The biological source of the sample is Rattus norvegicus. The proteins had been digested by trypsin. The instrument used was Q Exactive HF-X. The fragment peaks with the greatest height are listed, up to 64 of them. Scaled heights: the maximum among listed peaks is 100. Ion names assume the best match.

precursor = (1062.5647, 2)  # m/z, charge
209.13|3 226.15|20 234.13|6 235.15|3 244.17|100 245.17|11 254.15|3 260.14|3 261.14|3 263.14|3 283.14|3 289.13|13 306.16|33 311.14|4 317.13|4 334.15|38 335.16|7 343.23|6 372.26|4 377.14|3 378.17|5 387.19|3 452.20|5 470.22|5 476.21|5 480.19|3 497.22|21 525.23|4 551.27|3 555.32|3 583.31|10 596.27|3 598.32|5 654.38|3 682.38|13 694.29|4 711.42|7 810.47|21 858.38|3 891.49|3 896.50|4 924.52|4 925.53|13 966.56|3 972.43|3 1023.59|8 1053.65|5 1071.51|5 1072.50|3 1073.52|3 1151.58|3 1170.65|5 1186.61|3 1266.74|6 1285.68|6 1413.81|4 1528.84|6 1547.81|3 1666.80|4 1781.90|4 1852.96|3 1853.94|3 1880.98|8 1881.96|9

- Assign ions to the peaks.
  244.17 -> y2; 343.23 -> y3; 925.53 -> y9; 1053.65 -> y10; 1266.74 -> y13; 1413.81 -> y14; 1528.84 -> y15; 334.15 -> b2; 497.22 -> b3; 858.38 -> b6; 972.43 -> b8; 1071.51 -> b9; 1781.90 -> b16; 1880.98 -> b17; 654.38 -> y6-H2O; 810.47 -> y8-H2O; 306.16 -> a2; 1852.96 -> a17; 254.15 -> int. PVG; 263.14 -> int. YV; 311.14 -> int. FY; 378.17 -> int. YVD; 387.19 -> int. GSEL; 583.31 -> int. PVGSEL

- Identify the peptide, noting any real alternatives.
  1. WFYVDFGGVKPVGSELVPK (secure, 99%)